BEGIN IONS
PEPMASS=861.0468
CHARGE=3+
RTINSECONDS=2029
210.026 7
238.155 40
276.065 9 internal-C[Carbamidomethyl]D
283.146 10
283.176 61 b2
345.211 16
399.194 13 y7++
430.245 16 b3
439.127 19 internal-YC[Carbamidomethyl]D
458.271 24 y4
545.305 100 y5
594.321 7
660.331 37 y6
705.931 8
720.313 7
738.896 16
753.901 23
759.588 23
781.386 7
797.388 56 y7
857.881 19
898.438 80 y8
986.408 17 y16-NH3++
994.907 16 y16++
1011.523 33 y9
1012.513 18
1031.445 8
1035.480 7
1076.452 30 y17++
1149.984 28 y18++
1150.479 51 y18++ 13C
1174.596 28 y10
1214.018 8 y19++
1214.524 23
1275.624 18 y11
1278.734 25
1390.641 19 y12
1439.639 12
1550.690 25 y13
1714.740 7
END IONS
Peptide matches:
1. [Carbamidomethyl]-PKFYC[Carbamidomethyl]DYC[Carbamidomethyl]DTYLTHDSPSVR (moderate)
2. PK[Carbamidomethyl]FYC[Carbamidomethyl]DYC[Carbamidomethyl]DTYLTHDSPSVR (very low)
Same sequence; the site is what is uncertain.
From protein: U1 small nuclear ribonucleoprotein C (SNRPC, P09234); Position in protein: 2-21; Organism: Homo sapiens; Measured neutral mass: 2580.119 Da

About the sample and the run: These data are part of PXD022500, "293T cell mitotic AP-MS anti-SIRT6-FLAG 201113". Derived from Homo sapiens. The study asks how SIRT6 and the anaphase-promoting complex (APC/C) regulate each other during mitosis. HEK293T cells stably expressing FLAG-tagged SIRT6 or an empty vector were arrested in mitosis with paclitaxel, and anti-FLAG immunoprecipitates were analysed by affinity purification mass spectrometry to find SIRT6 interaction partners. Sample conditions: strain: HEK293T; material: cells; treatment: paclitaxel (mitotic arrest); time: mitosis; medium: DMEM with 10% fetal bovine serum; extract: anti-FLAG immunoprecipitation, in-gel digest. The digestion used trypsin. Instrument = Q Exactive HF; fragmentation = HCD.